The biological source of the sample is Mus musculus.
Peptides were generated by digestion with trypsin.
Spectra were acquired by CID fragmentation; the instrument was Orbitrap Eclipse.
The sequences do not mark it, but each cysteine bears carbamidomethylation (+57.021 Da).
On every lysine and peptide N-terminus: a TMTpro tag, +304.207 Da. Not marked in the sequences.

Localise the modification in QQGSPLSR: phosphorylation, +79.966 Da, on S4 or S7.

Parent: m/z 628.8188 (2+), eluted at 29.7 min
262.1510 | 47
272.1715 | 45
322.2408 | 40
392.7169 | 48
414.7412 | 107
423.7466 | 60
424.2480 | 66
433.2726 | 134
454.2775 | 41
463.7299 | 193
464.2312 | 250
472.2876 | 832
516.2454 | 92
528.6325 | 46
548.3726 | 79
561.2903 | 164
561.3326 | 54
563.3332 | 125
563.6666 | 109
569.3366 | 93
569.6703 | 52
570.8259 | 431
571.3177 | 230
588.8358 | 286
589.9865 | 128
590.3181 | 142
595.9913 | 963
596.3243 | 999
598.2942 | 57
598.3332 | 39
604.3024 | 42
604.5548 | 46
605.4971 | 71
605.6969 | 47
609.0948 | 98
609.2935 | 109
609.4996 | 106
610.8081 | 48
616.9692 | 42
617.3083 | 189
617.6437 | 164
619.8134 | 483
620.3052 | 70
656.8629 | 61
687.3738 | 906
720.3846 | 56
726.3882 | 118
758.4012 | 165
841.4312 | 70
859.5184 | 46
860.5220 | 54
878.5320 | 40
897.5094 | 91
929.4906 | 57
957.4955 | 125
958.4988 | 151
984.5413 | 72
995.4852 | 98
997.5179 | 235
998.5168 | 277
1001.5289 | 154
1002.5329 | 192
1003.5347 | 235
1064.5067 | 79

QQGS[+79.9663]PLSR, modified at S4. The ion evidence from y2 at 262.1510, y4 at 472.2876 and b6 at 995.4852 matches a modified S4 and not a modification on S7.

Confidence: 0.99
Peak identities:
y2	262.1510
b1	433.2726
y4-H2O	454.2775
y4	472.2876
b2	561.3326
y6-H3PO4	598.3332
p-H2O^2	619.8134
p-NH3^2	620.3052
b4-H3PO4	687.3738
y7-H3PO4	726.3882
b6-H3PO4	897.5094
b7-H3PO4	984.5413
b6	995.4852
b7-H2O	1064.5067